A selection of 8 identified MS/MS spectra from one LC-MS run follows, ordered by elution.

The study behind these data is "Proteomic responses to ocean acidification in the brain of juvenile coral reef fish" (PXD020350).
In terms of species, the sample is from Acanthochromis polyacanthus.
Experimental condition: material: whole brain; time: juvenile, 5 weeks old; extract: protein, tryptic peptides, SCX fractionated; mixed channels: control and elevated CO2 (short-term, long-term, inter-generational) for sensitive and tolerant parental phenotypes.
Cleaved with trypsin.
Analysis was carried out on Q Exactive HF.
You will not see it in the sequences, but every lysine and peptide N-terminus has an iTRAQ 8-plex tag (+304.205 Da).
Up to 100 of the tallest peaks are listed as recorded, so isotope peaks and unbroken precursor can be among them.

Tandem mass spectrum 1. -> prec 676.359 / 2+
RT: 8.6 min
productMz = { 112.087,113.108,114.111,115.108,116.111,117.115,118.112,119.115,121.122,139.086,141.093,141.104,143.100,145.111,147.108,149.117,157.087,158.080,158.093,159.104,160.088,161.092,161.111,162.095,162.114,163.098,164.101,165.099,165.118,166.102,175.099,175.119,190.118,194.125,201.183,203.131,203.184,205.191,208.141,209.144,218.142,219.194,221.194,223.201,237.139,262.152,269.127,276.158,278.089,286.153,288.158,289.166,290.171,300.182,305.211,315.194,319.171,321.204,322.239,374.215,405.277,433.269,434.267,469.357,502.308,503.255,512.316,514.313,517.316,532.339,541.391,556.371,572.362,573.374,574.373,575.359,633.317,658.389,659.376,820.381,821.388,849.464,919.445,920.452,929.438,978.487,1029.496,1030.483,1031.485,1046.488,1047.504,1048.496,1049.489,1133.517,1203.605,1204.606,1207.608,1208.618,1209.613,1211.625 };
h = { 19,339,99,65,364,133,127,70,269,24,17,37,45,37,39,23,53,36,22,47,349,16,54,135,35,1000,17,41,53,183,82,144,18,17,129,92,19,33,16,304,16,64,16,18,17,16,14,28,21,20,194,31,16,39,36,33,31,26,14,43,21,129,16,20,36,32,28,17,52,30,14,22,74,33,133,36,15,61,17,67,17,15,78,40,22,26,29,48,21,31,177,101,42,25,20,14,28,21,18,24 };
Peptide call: QVSTEEAQR
Chance of being right: 0.90
Cleavages seen: 5 of 8
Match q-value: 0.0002
Taxon: Acanthochromis polyacanthus
Measured neutral mass: 1350.703 Da
Assignments: y1 (175.119) | y3 (374.215) | y4 (503.255) | y7 (820.381) | y8 (919.445) | b1 (433.269) | b2 (532.339) | b5 (849.464) | y1-NH3 (158.093) | y2-NH3 (286.153) | a1 (405.277) | imm(R-NH3) (112.087) | intact tag (305.211) | reporter ion (113.108) | reporter ion (114.111) | reporter ion (115.108) | reporter ion (116.111) | reporter ion (117.115) | reporter ion (118.112) | reporter ion (119.115) | reporter ion (121.122) | y7 isotope (821.388) | y8 isotope (920.452)

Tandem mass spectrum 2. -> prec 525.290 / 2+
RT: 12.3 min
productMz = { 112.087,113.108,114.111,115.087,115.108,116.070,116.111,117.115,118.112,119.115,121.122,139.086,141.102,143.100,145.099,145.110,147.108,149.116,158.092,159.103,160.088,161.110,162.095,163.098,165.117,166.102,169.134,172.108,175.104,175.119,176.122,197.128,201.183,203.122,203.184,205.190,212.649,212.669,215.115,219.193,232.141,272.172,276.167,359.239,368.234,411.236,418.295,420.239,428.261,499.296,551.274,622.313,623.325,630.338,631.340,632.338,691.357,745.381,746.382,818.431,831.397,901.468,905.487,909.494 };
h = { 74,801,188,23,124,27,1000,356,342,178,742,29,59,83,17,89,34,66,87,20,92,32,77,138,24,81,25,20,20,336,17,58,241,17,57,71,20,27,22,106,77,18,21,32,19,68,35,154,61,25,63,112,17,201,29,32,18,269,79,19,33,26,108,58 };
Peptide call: DMAPVGR
Chance of being right: 0.99
Cleavages seen: 5 of 6
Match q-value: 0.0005
Measured neutral mass: 1048.565 Da
Assignments: y1 (175.119) | y2 (232.141) | y4 (428.261) | y5 (499.296) | y6 (630.338) | b1 (420.239) | b2 (551.274) | b3 (622.313) | b5 (818.431) | y1-NH3 (158.092) | y2-NH3 (215.115) | y4-NH3 (411.236) | imm(R-NH3) (112.087) | reporter ion (113.108) | reporter ion (114.111) | reporter ion (115.108) | reporter ion (116.111) | reporter ion (117.115) | reporter ion (118.112) | reporter ion (119.115) | reporter ion (121.122) | y1 isotope (176.122) | y6 isotope (631.340)

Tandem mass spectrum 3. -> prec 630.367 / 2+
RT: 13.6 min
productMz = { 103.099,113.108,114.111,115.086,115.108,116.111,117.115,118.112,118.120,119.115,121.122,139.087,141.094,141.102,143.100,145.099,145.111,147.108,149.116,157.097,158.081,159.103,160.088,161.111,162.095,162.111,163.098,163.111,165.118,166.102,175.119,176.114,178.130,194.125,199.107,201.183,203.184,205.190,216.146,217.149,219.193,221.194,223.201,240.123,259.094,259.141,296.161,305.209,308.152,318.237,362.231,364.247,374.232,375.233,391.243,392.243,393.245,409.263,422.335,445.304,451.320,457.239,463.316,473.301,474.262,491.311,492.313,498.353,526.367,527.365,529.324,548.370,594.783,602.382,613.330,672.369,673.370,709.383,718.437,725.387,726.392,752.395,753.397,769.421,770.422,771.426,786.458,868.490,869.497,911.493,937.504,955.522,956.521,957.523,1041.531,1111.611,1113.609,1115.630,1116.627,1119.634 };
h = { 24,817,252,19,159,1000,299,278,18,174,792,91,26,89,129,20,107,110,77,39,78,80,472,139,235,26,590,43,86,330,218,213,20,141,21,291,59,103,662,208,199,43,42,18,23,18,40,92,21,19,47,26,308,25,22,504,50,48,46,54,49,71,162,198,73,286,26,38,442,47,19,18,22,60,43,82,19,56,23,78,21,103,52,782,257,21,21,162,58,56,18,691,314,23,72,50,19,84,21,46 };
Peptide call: SVPPTPTTR
Chance of being right: 0.99
Cleavages seen: 5 of 8
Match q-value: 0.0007
Taxon: Acanthochromis polyacanthus
Measured neutral mass: 1258.719 Da
Assignments: y1 (175.119) | y4 (474.262) | y6 (672.369) | y7 (769.421) | y8 (868.490) | b1 (392.243) | b2 (491.311) | b5 (786.458) | y2-NH3 (259.141) | y4-NH3 (457.239) | y7-NH3 (752.395) | b2-H2O (473.301) | a1 (364.247) | a2 (463.316) | int. PPT (296.161) | reporter ion (113.108) | reporter ion (114.111) | reporter ion (115.108) | reporter ion (116.111) | reporter ion (117.115) | reporter ion (118.112) | reporter ion (118.120) | reporter ion (119.115) | reporter ion (121.122) | b1 isotope (393.245) | b2 isotope (492.313) | y6 isotope (673.370) | y7-NH3 isotope (753.397) | y7 isotope (770.422) | y7 2nd isotope (771.426) | y8 isotope (869.497)

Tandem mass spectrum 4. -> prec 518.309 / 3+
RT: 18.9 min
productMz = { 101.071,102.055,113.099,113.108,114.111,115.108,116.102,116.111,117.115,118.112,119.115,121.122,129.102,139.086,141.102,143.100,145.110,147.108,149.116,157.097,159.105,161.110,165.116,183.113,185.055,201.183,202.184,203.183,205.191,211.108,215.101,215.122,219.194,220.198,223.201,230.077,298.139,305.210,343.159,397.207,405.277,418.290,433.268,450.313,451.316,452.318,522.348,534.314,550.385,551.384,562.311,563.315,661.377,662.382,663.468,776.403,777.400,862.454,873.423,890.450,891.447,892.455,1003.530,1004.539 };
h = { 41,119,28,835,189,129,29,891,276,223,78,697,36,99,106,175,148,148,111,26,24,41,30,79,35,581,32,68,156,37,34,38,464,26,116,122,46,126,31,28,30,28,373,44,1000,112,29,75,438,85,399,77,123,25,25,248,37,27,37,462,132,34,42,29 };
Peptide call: QEVDNLVK
Chance of being right: 0.99
Cleavages seen: 7 of 7
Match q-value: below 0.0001
Taxon: Acanthochromis polyacanthus
Measured neutral mass: 1551.905 Da
Assignments: y1 (451.316) | y2 (550.385) | y3 (663.468) | b1 (433.268) | b2 (562.311) | b3 (661.377) | b4 (776.403) | b5 (890.450) | b6 (1003.530) | b5-NH3 (873.423) | a1 (405.277) | a2 (534.314) | a5 (862.454) | int. VD (215.101) | int. DN (230.077) | int. DNL (343.159) | imm(Q) (101.071) | imm(E) (102.055) | intact tag (305.210) | reporter ion (113.108) | reporter ion (114.111) | reporter ion (115.108) | reporter ion (116.102) | reporter ion (116.111) | reporter ion (117.115) | reporter ion (118.112) | reporter ion (119.115) | reporter ion (121.122) | y1 isotope (452.318) | y2 isotope (551.384) | b2 isotope (563.315) | b3 isotope (662.382) | b4 isotope (777.400) | b5 isotope (891.447) | b5 2nd isotope (892.455) | b6 isotope (1004.539)

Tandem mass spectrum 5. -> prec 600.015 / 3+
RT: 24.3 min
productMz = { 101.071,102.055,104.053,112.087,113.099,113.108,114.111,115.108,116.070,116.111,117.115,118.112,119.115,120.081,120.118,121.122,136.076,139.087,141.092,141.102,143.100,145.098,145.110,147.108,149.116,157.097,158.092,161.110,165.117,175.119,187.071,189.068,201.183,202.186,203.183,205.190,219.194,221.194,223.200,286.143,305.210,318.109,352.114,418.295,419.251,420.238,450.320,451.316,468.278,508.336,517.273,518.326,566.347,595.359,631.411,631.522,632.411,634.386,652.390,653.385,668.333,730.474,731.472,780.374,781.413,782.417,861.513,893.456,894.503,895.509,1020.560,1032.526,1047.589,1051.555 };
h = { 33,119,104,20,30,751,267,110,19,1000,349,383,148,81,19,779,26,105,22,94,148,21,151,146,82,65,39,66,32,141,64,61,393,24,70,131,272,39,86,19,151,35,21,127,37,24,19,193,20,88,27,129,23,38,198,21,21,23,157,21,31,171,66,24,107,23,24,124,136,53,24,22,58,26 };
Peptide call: NVLVMGEVGSGK
Chance of being right: 0.99
Cleavages seen: 10 of 11
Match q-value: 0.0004
Taxon: Acanthochromis polyacanthus
Measured neutral mass: 1797.023 Da
Assignments: y1 (451.316) | y2 (508.336) | y3 (595.359) | y4 (652.390) | b1 (419.251) | b2 (518.326) | b3 (631.411) | b4 (730.474) | b5 (861.513) | b7 (1047.589) | y4-H2O (634.386) | y8-NH3 (1051.555) | int. MGE (318.109) | imm(E) (102.055) | imm(M) (104.053) | intact tag (305.210) | reporter ion (113.108) | reporter ion (114.111) | reporter ion (115.108) | reporter ion (116.111) | reporter ion (117.115) | reporter ion (118.112) | reporter ion (119.115) | reporter ion (120.118) | reporter ion (121.122) | b3 isotope (632.411) | b4 isotope (731.472)

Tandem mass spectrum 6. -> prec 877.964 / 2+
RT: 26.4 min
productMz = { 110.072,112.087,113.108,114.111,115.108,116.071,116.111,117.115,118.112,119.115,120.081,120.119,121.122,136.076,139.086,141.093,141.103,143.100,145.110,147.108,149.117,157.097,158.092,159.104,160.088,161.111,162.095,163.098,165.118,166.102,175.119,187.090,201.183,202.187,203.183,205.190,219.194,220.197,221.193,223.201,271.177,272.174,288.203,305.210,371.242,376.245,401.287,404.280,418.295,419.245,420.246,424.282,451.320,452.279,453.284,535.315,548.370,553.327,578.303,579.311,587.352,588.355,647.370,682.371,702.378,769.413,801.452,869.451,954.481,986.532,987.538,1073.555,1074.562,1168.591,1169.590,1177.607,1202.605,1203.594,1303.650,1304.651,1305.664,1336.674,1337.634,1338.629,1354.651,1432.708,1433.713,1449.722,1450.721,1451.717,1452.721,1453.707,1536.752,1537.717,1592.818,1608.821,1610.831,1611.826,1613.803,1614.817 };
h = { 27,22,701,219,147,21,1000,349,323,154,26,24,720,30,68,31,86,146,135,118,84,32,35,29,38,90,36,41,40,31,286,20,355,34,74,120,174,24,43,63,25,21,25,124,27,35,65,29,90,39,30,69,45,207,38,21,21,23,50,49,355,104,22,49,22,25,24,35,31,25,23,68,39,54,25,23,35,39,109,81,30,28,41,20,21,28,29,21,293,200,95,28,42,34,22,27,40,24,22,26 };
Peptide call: FTESGQVDGELLR
Chance of being right: 0.99
Cleavages seen: 10 of 12
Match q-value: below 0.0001
Taxon: Acanthochromis polyacanthus
Measured neutral mass: 1753.913 Da
Assignments: y1 (175.119) | y2 (288.203) | y3 (401.287) | y5 (587.352) | y6 (702.378) | y7 (801.452) | y9 (986.532) | y10 (1073.555) | y11 (1202.605) | y12 (1303.650) | b1 (452.279) | b2 (553.327) | b3 (682.371) | b4 (769.413) | b6 (954.481) | b8 (1168.591) | b10 (1354.651) | y1-NH3 (158.092) | y2-NH3 (271.177) | b2-H2O (535.315) | b10-NH3 (1337.634) | b11-H2O (1449.722) | b11-NH3 (1450.721) | a1 (424.282) | p-NH3(2+) (869.451) | imm(R-NH3) (112.087) | reporter ion (113.108) | reporter ion (114.111) | reporter ion (115.108) | reporter ion (116.111) | reporter ion (117.115) | reporter ion (118.112) | reporter ion (119.115) | reporter ion (120.119) | reporter ion (121.122) | b1 isotope (453.284) | y5 isotope (588.355) | y9 isotope (987.538) | y10 isotope (1074.562) | b8 isotope (1169.590) | y12 isotope (1304.651) | y12 2nd isotope (1305.664) | b10-NH3 isotope (1338.629) | b11-NH3 isotope (1451.717) | b11-NH3 2nd isotope (1452.721)

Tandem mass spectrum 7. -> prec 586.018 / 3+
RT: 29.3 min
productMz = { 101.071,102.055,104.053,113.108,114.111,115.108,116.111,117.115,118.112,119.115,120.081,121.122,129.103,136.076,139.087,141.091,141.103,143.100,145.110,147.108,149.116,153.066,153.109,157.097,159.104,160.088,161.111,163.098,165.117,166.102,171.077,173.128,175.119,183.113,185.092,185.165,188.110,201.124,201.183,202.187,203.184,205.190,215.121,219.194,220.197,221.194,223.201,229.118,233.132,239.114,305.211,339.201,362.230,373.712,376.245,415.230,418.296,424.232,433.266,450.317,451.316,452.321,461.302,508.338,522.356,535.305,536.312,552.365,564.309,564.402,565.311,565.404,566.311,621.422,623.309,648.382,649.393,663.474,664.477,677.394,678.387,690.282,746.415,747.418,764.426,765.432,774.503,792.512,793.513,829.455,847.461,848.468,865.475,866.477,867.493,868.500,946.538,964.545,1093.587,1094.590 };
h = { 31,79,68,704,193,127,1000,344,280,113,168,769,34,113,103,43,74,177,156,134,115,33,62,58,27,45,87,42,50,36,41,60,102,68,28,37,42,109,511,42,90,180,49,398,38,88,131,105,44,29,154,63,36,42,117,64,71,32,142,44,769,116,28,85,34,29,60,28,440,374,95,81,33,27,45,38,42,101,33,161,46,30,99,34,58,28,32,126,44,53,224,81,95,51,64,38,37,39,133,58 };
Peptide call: AGMISTVEVLK
Chance of being right: 0.99
Cleavages seen: 10 of 10
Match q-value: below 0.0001
Taxon: Acanthochromis polyacanthus
Measured neutral mass: 1755.032 Da
Assignments: y1 (451.316) | y2 (564.402) | y3 (663.474) | y4 (792.512) | b1 (376.245) | b2 (433.266) | b3 (564.309) | b4 (677.394) | b5 (764.426) | b6 (865.475) | b7 (964.545) | b8 (1093.587) | y4-H2O (774.503) | b5-H2O (746.415) | b6-H2O (847.461) | b7-H2O (946.538) | a3 (536.312) | imm(E) (102.055) | imm(M) (104.053) | intact tag (305.211) | reporter ion (113.108) | reporter ion (114.111) | reporter ion (115.108) | reporter ion (116.111) | reporter ion (117.115) | reporter ion (118.112) | reporter ion (119.115) | reporter ion (121.122) | y1 isotope (452.321) | b3 isotope (565.311) | y2 isotope (565.404) | b3 2nd isotope (566.311) | y3 isotope (664.477) | b5-H2O isotope (747.418) | b5 isotope (765.432) | y4 isotope (793.513) | b6-H2O isotope (848.468) | b6 isotope (866.477) | b8 isotope (1094.590)

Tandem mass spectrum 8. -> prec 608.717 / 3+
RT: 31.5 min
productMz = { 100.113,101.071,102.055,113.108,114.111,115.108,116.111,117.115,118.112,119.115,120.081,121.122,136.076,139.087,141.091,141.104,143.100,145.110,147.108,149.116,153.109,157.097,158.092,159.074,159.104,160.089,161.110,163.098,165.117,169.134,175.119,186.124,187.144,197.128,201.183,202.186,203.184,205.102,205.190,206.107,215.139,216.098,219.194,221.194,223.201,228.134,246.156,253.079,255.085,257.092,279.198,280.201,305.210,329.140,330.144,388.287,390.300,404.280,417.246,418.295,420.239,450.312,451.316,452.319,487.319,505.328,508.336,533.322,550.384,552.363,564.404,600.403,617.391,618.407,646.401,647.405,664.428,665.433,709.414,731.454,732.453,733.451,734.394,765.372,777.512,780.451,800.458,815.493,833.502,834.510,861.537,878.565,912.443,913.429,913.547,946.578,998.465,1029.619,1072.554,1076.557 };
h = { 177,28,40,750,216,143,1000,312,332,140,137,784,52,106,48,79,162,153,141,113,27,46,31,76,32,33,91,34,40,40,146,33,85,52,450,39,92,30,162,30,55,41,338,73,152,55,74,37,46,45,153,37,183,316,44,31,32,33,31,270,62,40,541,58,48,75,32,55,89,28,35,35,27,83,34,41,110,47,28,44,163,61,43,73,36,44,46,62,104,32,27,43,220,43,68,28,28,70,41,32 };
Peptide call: ISLNTLTLNVK
Chance of being right: 0.99
Cleavages seen: 10 of 10
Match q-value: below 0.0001
Measured neutral mass: 1823.129 Da
Assignments: y1 (451.316) | y2 (550.384) | y3 (664.428) | y4 (777.512) | y5 (878.565) | b1 (418.295) | b2 (505.328) | b3 (618.407) | b4 (732.453) | b5 (833.502) | b6 (946.578) | y3-NH3 (647.405) | y5-NH3 (861.537) | b2-H2O (487.319) | b3-H2O (600.403) | b5-H2O (815.493) | b7-H2O (1029.619) | a1 (390.300) | intact tag (305.210) | reporter ion (113.108) | reporter ion (114.111) | reporter ion (115.108) | reporter ion (116.111) | reporter ion (117.115) | reporter ion (118.112) | reporter ion (119.115) | reporter ion (121.122) | y1 isotope (452.319) | y3 isotope (665.433) | b4 isotope (733.451) | b5 isotope (834.510)